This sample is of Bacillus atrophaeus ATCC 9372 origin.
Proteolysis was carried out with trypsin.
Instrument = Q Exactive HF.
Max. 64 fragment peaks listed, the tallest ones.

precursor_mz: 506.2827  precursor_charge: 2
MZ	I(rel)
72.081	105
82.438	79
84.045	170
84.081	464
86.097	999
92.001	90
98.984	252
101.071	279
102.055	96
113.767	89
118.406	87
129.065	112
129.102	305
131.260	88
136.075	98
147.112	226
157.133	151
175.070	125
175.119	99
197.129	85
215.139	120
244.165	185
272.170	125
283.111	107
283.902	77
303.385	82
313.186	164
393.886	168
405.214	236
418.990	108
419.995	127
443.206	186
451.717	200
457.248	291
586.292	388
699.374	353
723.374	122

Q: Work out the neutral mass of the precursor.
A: 1010.551 Da, found by subtracting 1.00728 from the m/z and multiplying the difference by 2.

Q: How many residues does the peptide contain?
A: Residue count: 9.

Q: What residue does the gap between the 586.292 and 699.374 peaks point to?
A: A residue mass of 113.084, that of leucine or isoleucine (L/I), matches the observed gap of 113.082.

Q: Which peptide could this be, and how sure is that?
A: LAQLEGQPR
Confidence in the match: 99%
Close rivals: none in contention

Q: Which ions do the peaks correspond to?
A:
84.045,immonium E-H2O
86.097,immonium L/I
101.071,immonium Q
102.055,immonium E
157.133,a2
175.119,y1
272.170,y2
313.186,b3
405.214,y7-H2O++
457.248,y4
586.292,y5
699.374,y6
723.374,b7-NH3

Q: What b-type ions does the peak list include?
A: b3.

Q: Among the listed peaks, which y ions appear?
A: y1, y2, y4, y5 and y6.

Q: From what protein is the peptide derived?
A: Response regulator aspartate phosphatase (BATR1942_16300, A0ABM5M287), residues 210 to 218.